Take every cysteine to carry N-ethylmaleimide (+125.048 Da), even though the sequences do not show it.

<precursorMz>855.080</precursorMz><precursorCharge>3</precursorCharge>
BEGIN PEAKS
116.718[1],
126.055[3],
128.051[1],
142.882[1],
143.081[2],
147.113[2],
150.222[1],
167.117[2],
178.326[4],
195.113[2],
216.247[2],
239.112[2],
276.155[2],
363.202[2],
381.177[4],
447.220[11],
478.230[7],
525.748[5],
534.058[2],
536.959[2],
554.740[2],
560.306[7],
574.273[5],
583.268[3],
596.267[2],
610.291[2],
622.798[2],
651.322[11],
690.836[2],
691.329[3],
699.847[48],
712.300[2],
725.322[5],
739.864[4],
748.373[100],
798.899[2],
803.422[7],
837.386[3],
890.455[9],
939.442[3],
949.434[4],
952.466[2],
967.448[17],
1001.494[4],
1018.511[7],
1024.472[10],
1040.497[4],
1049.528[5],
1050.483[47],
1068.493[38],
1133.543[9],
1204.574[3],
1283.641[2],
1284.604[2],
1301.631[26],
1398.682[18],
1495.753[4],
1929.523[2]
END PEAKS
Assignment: AAAASTHDEITPPPADQSGSVIGNEK
Est. probability: 0.99
Competing matches: none
Modified residues: none
Intensity explained: 91%
Backbone bonds with an ion: 16 of 25
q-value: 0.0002
Precursor neutral mass: 2562.218 Da
Identified fragments:
147.113  y1
276.155  y2
447.220  y4
560.306  y5
803.422  y8
890.455  y9
1018.511  y10
1133.543  y11
1204.574  y12
1301.631  y13
651.322  y13^2+
1398.682  y14
699.847  y14^2+
1495.753  y15
748.373  y15^2+
798.899  y16^2+
143.081  b2
610.291  b7
725.322  b8
967.448  b10
1068.493  b11
583.268  b12^2+
837.386  b17^2+
1001.494  y10-NH3
1283.641  y13-H2O
1284.604  y13-NH3
690.836  y14-H2O^2+
691.329  y14-NH3^2+
739.864  y15-NH3^2+
949.434  b10-H2O
1050.483  b11-H2O
525.748  b11-H2O^2+
574.273  b12-H2O^2+
622.798  b13-H2O^2+
1040.497  a11
167.117  int(PP-CO)
195.113  int(PP)
239.112  int(TH)
363.202  int(PPPA)
381.177  int(PPAD)
478.230  int(PPPAD)
596.267  int(PPADQS)

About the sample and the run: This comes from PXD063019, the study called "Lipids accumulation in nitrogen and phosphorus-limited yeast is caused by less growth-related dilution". Organisms in this study: Yarrowia lipolytica and Rhodotorula toruloides. Recorded for this sample: strain: IFO0880; material: cells; method: label-free data-dependent acquisition, Orbitrap Fusion Lumos. The digesting enzyme was trypsin. The spectra were recorded with HCD fragmentation.